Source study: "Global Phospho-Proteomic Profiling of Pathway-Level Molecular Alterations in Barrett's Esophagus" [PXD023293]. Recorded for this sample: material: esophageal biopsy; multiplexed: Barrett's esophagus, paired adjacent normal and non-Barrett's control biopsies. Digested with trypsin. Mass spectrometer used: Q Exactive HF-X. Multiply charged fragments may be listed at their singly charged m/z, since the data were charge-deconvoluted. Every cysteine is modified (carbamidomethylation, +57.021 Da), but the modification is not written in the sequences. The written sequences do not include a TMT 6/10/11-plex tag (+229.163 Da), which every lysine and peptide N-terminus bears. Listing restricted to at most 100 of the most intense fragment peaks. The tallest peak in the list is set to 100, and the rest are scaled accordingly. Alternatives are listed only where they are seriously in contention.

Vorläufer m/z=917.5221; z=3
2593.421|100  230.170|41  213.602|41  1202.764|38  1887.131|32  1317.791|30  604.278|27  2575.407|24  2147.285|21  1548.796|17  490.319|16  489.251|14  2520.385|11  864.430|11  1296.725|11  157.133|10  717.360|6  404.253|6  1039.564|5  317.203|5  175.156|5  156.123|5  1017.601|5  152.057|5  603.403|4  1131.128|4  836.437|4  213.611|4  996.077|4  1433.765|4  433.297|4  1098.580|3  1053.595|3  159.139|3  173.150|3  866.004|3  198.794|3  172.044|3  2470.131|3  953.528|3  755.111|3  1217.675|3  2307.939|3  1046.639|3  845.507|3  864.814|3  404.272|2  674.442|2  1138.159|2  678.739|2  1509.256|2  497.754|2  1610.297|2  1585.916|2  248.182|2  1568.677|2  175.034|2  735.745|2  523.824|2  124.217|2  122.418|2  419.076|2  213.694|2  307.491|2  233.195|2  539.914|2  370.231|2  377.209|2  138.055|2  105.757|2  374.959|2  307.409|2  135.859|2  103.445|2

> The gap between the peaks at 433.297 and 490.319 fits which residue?
It works out to 57.022, which fits glycine (G) (residue mass 57.021).

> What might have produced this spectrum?
- SGDDLFPKDDKGNAIGGK (confidence 99%)

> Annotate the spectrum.
y2 +GK (433.297), y3 +G (490.319), y4 +I (603.403), y5 +A (674.442), y7 +GN (845.507), y8 +K (1202.764), y9 +D (1317.791), y12 +PKD (1887.131), y13^2 +F (1017.601), y14 +L (2147.285), y17^2 +GDD (1217.675), b1 +S (317.203), b3 +GD (489.251), b4 +D (604.278), b5 +L (717.360), b6 +F (864.430), b9 +PKD (1433.765), b10 +D (1548.796), b11^2 +K (953.528), b15^2 (1131.128), a6 (836.437), whole tag (230.170)